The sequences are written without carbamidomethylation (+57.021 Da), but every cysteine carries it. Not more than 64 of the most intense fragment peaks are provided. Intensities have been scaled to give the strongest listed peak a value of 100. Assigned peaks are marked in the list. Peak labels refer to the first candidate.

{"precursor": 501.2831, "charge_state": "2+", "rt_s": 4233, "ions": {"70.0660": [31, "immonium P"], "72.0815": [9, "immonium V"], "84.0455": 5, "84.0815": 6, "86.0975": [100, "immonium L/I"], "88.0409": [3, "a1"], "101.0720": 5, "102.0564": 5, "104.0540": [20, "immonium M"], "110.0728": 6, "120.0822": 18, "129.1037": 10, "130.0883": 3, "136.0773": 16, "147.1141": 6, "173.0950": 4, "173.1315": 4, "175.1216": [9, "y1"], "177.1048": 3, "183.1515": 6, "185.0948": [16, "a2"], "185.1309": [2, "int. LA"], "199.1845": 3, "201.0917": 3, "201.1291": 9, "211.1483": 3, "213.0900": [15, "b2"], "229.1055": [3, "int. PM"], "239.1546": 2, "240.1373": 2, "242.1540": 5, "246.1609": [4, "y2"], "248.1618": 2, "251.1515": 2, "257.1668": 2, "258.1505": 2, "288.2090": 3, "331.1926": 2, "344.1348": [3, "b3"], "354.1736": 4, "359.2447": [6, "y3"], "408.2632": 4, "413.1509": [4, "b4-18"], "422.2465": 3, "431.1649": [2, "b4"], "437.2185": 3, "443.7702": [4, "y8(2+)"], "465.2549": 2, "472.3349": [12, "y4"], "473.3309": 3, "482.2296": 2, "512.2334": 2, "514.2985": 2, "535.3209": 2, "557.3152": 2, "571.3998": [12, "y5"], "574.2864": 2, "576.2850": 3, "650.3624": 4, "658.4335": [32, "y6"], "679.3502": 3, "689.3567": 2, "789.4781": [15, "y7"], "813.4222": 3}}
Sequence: DPMSVLLAR - very high, 99%
Modifications: none
Elemental formula: C43H76N12O13S
Calculated monoisotopic mass: 1000.5376 Da
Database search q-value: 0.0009
From protein: Lysosomal Pro-X carboxypeptidase (PRCP, P42785)
Location: 466-474
Neutral mass: 1000.552 Da
Order not fixed by the main ion series: none

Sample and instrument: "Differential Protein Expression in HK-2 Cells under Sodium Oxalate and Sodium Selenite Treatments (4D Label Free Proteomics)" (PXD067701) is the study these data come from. The sample was obtained from Homo sapiens. Experimental condition: strain: HK-2; material: cells; treatment: sodium oxalate. enzyme=trypsin. Mass spectrometer Q Exactive, fragmentation HCD.